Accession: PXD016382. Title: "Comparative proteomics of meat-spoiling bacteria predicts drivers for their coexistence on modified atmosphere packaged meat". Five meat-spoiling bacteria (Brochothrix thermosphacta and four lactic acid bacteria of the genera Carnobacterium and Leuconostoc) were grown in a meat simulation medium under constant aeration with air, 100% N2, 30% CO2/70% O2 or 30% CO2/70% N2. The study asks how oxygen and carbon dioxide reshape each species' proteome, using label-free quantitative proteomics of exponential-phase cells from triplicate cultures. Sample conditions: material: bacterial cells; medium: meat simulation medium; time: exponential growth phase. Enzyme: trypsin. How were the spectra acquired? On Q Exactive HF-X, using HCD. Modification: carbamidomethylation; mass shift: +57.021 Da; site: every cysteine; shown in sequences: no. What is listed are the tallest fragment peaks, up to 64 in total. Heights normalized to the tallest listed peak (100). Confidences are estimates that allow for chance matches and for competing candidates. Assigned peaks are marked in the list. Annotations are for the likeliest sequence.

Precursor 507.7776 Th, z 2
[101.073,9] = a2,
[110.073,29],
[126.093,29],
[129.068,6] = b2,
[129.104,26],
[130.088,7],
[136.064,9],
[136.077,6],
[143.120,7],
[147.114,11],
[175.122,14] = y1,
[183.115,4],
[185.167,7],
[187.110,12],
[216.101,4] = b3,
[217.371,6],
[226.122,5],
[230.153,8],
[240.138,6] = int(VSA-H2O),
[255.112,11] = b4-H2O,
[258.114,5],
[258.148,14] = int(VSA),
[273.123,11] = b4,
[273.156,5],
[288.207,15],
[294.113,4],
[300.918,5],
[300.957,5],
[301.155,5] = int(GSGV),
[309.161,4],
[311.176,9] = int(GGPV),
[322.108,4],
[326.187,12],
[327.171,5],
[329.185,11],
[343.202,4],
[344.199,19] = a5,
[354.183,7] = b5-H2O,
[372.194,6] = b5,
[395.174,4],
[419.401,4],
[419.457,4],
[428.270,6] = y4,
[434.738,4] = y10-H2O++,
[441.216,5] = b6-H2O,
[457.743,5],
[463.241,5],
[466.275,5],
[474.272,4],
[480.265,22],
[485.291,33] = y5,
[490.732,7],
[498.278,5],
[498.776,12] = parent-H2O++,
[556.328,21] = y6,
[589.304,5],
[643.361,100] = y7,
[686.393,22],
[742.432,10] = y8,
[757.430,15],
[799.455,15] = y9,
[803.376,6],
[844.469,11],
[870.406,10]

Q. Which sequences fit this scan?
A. AGSGVSAGGPVR, probability 99%

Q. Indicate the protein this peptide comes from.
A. Small ribosomal subunit protein uS5 (rpsE, A0A2R7ZUI9, Carnobacterium divergens), residues 101 to 112; the same sequence is also encoded elsewhere (other genes: 1).

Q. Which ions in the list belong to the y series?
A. y1, y4, y5, y6, y7, y8 and y9.

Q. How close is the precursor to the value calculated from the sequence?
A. theoretical_mz=507.7700; error=+15.0 ppm.